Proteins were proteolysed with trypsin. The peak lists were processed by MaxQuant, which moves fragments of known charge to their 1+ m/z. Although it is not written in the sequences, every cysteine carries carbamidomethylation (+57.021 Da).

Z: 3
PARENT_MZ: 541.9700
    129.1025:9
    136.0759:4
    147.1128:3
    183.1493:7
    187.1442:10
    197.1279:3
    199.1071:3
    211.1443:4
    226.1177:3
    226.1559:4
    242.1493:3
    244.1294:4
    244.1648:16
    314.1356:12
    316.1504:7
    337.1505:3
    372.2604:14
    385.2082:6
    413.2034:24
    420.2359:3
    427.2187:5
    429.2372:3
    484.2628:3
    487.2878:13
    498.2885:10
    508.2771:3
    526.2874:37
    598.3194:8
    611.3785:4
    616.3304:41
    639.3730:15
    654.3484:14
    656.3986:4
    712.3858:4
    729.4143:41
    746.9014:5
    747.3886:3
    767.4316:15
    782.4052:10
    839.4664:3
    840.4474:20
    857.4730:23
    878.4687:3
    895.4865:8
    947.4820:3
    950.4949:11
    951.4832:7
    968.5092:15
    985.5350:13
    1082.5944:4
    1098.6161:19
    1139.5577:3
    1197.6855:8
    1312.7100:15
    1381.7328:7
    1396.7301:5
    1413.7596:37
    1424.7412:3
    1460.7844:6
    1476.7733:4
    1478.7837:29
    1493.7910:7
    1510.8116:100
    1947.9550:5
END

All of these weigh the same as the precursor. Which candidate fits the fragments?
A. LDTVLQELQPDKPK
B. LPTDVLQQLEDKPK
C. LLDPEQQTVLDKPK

Answer: B
Tally of matched b and y ions: 8 for A, 20 for B and 5 for C.

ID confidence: 99%
Peaks accounted for: {"129.1025": "y1-18", "147.1128": "y1", "183.1493": "a2", "199.1071": "int PT", "211.1443": "b2", "226.1559": "y2-18", "242.1493": "int LQ", "244.1294": "int DK", "244.1648": "y2", "314.1356": "int PTD", "316.1504": "int TDV", "372.2604": "y3", "413.2034": "int PTDV", "420.2359": "y7-18^2", "427.2187": "b4", "429.2372": "y7^2", "484.2628": "y8-18^2", "487.2878": "y4", "508.2771": "b5-18", "526.2874": "b5", "598.3194": "y5-18", "611.3785": "a6", "616.3304": "y5", "639.3730": "b6", "654.3484": "int PTDVLQ", "712.3858": "y6-17", "729.4143": "y6", "746.9014": "y13-18^2", "767.4316": "b7", "839.4664": "y7-18", "840.4474": "y7-17", "857.4730": "y7", "878.4687": "b8-17", "895.4865": "b8", "968.5092": "y8-17", "985.5350": "y8", "1098.6161": "y9", "1197.6855": "y10", "1312.7100": "y11", "1396.7301": "y12-17", "1413.7596": "y12", "1493.7910": "y13-17", "1510.8116": "y13"}